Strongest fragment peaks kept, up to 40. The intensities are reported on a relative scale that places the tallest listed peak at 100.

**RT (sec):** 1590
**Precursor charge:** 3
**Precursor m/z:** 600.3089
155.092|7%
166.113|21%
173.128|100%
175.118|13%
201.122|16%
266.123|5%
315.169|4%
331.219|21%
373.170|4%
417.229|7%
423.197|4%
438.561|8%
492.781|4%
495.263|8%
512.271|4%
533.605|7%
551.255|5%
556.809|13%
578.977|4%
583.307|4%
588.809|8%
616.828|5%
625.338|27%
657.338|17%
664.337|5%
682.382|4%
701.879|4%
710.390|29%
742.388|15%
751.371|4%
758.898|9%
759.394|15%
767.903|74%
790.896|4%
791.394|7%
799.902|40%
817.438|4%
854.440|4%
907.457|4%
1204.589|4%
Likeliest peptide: TVDGIHQILTQM[Oxidation]DRR 99%
Molecular formula: C74H127N25O25S
Calculated monoisotopic mass: 1797.9156 Da
Mass error: -5.9 ppm
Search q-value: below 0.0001
Protein's organism: Flavobacterium johnsoniae
Stretches of unproven order: T1-V2, I8-D13
Annotated peaks: 173.128 a(2); 767.903 y(13)-CH4SO++; 799.902 y(13)++; 710.390 y(12)-CH4SO++; 625.338 y(10)-CH4SO++; 331.219 y(2); 166.113 y(2)++; 657.338 y(10)++; 201.122 b(2); 742.388 y(12)++; 556.809 y(9)-CH4SO++; 175.118 y(1); 588.809 y(9)++; 495.263 y(12)+++; 791.394 y(13)-NH3++; 533.605 y(13)+++; 266.123 HQ internal; 423.197 DGIH internal; 373.170 b(4); 751.371 b(7); 790.896 y(13)-H2O++; 578.977 prec-CH4SO+++

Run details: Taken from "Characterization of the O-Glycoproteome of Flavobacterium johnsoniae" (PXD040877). The sample material stems from Flavobacterium johnsoniae UW101. Recorded for this sample: strain: UW101; material: soluble fraction; extract: SDS-PAGE gel bands, trypsin digest. Digestion protease: trypsin. Instrument of acquisition: Orbitrap Fusion Lumos.